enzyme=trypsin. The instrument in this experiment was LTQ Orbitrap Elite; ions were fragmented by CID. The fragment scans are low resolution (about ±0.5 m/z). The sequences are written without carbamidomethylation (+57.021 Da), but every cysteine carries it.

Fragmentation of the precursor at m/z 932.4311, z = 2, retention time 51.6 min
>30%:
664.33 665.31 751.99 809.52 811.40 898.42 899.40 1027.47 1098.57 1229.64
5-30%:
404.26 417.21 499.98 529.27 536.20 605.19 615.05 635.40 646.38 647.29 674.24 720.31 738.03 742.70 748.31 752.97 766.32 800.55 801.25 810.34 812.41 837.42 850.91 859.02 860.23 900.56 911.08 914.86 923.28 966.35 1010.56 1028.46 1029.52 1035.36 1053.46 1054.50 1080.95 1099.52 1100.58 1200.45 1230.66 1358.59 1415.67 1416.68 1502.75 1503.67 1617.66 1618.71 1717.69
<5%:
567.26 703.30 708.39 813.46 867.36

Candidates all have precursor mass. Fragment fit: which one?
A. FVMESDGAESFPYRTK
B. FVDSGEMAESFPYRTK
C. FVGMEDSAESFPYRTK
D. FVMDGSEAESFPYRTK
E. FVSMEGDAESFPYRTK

B, peptide FVDSGEMAESFPYRTK. Series b and y, matched ions: 17 for A, 24 for B, 16 for C, 16 for D and 17 for E.

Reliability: 0.99
Peak annotations: [(404.26, "y3"), (567.26, "y4"), (646.38, "y5-H2O"), (664.33, "y5"), (665.31, "y5 isotope"), (708.39, "y12 2+"), (748.31, "b7-H2O"), (751.99, "y13 2+"), (766.32, "b7"), (800.55, "y14-H2O 2+ or b14-NH3 2+"), (809.52, "y14 2+"), (811.40, "y6"), (812.41, "y6 isotope"), (837.42, "b8"), (859.02, "y15 2+"), (898.42, "y7"), (899.40, "y7 isotope"), (923.28, "precursor-H2O 2+"), (966.35, "b9"), (1010.56, "y8-NH3"), (1027.47, "y8"), (1028.46, "y8 isotope"), (1035.36, "b10-H2O"), (1053.46, "b10"), (1098.57, "y9"), (1099.52, "y9 isotope"), (1200.45, "b11"), (1229.64, "y10"), (1230.66, "y10 isotope"), (1358.59, "y11"), (1415.67, "y12"), (1416.68, "y12 isotope"), (1502.75, "y13"), (1503.67, "y13 isotope"), (1617.66, "y14"), (1618.71, "y14 isotope"), (1717.69, "b15")]